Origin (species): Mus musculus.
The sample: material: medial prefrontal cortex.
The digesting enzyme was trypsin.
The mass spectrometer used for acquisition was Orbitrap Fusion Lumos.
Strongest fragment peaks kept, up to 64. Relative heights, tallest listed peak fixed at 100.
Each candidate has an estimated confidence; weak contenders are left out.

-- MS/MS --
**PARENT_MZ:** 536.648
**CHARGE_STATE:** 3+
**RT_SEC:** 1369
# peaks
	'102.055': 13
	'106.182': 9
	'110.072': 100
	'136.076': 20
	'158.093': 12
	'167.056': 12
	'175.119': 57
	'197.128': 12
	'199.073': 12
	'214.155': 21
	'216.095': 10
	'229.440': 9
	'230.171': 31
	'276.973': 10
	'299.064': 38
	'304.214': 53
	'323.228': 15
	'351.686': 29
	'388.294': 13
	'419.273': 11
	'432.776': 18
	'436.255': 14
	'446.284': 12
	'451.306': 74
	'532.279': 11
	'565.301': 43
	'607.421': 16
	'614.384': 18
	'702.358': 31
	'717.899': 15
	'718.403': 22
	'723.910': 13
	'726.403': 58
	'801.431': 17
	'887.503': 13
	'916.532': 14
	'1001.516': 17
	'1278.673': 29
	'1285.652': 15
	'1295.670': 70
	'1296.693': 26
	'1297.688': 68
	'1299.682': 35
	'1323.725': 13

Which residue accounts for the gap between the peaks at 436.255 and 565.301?
Here the gap is 129.046, a match for glutamate (E) with its residue mass of 129.043.

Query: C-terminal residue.
That is arginine (R).

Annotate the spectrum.
imm. E (102.06), imm. H (110.07), y1-NH3 (158.09), y1 (175.12), y2++ (304.21), b3++ (351.69), b1 (436.26), b2 (565.30), y2 (607.42), b3 (702.36), b6 (1001.52)

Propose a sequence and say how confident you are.
  (tmtpro)-MEHIADK(tmtpro)R, 0.95

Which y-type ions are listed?
y1 and y2.

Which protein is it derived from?
ATP-sensitive inward rectifier potassium channel 10 (Kcnj10, Q9JM63), residues 41 to 48.

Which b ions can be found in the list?
b1, b2, b3 and b6.

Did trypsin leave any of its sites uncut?
The chain stayed uncut after K7, which makes 1.